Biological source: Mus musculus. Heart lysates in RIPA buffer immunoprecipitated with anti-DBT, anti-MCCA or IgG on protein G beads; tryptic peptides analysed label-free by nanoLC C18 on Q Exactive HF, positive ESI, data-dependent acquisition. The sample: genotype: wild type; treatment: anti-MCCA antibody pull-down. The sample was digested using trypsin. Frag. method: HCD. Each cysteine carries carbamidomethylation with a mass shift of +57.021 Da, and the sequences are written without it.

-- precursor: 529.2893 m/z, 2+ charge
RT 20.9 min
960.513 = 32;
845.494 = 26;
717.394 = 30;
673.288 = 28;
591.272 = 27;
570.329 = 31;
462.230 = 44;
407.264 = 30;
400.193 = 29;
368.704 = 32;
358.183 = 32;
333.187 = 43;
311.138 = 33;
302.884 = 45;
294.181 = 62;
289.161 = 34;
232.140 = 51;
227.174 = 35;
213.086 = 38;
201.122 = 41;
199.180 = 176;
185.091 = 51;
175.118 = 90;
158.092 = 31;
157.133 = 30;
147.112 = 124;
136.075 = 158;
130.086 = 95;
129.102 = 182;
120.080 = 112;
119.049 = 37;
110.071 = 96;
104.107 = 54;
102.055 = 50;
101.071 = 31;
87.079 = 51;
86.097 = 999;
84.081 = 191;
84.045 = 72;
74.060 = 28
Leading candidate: PDKFYIFK (very strong)
Modified residues: none | Chemical formula: C54H76N10O12 | Monoisotopic mass: 1056.5644 Da | Precursor error: -0.4 ppm | Matched intensity: 65% | Bond coverage: 7 of 7 | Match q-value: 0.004 | Protein match: Sarcalumenin (Srl, Q7TQ48) | Position in protein: 374-381 | Organism: Mus musculus | Stretches of unproven order: none
What each peak is:
* 147.112 = y1
* 294.181 = y2
* 407.264 = y3
* 570.329 = y4
* 717.394 = y5
* 845.494 = y6
* 960.513 = y7
* 213.086 = b2
* 129.102 = y1-H2O
* 130.086 = y1-NH3
* 185.091 = a2
* 311.138 = FY internal
* 84.081 = imm(K-NH3)
* 86.097 = imm(L/I)
* 120.080 = imm(F)
* 136.075 = imm(Y)